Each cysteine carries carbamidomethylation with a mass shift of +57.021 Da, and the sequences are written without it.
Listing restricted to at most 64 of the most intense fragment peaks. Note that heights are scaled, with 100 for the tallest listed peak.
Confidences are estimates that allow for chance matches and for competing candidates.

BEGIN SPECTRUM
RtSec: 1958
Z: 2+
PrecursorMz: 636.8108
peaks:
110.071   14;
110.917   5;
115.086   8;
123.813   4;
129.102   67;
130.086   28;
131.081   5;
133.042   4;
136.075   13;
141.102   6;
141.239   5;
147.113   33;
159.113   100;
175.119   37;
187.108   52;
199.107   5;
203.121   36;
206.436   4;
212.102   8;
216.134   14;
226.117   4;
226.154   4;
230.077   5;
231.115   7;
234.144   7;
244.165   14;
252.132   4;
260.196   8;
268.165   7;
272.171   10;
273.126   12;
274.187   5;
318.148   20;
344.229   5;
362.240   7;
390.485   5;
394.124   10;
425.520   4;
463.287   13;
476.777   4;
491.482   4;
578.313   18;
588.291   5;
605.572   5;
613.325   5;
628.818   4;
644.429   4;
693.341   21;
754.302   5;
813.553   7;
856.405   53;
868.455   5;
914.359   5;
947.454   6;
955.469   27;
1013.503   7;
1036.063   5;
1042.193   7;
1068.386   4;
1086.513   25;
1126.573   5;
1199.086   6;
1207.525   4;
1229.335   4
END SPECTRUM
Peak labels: 147.113 (y(1)+ +K), 362.240 (y(3)+ +SK), 463.287 (y(4)+ +T), 578.313 (y(5)+ +D), 693.341 (y(6)+ +D), 856.405 (y(7)+ +Y), 955.469 (y(8)+ +V), 1086.513 (y(9)+ +M), 187.108 (b(2)+ +SV), 318.148 (b(3)+ +M), 129.102 (y(1)-H2O+), 130.086 (y(1)-NH3+), 344.229 (y(3)-H2O+), 159.113 (a(2)+), 203.121 (int(VM-CO)), 216.134 (int(SK)), 231.115 (int(VM)), 394.124 (int(YDD)), 136.075 (Y immonium)
Candidates, best first:
1. SVMVYDDTSKK (confidence 98%)
Mods: none | Elemental formula: C54H89N13O20S | Monoisotopic mass: 1271.6068 Da | Mass error: +0.2 ppm | Protein: Ena/VASP-like protein (EVL, Q9UI08) | Residues the ladder does not order: S1-V2, S9-K10

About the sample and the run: The analysed material came from Homo sapiens. The sample: clinical group: histologically normal; time: adult; material: CD8+ T cells; extract: SDS-PAGE gel protein fractionation; method: gel fractionation, LTQ Orbitrap Elite; fraction: 14. MS/MS fragmentation: HCD.